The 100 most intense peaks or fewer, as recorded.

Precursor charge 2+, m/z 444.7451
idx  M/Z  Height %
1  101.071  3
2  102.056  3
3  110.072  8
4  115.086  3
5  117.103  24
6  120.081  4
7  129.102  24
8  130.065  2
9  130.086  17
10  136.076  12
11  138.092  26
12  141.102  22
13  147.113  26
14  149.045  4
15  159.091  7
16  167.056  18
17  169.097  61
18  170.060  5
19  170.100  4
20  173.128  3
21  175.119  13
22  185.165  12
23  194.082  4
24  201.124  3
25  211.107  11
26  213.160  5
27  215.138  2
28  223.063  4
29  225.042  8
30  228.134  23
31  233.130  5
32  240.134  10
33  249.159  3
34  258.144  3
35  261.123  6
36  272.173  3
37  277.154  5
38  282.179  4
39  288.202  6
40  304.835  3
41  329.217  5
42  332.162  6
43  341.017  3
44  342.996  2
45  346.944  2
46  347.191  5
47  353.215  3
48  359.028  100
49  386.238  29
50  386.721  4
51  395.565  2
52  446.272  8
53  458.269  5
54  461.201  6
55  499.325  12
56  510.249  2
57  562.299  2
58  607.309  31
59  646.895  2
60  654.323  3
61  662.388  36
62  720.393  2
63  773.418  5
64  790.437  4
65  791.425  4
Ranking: {"PAIPYAEK": "99%"}
Modifications: none | Monoisotopic mass: 887.4753 Da | Error: +0.4 ppm | Share of listed intensity explained: 34% | Backbone bonds with an ion: 6 of 7 | Protein match: ATP-dependent helicase/deoxyribonuclease subunit B (addB, P23477) | Protein positions: 301-308 | Precursor neutral mass: 887.476 Da | Order not fixed by the main ion series: A6-E7
Fragment ions: 102.056 = imm(E) | 129.102 = y1-H2O | 130.086 = y1-NH3 | 136.076 = imm(Y) | 141.102 = a2 | 147.113 = y1 | 169.097 = b2 | 170.100 = b2 isotope | 258.144 = y2-H2O | 282.179 = b3 | 332.162 = internal PYA | 347.191 = y3 | 461.201 = internal PYAE | 510.249 = y4 | 607.309 = y5 | 720.393 = y6 | 773.418 = y7-H2O | 791.425 = y7

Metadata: Sampled organism(s): Bacillus subtilis subsp. subtilis str. 168. Recorded for this sample: strain: 168. Digestion protease: trypsin. Analysis was carried out on Q Exactive.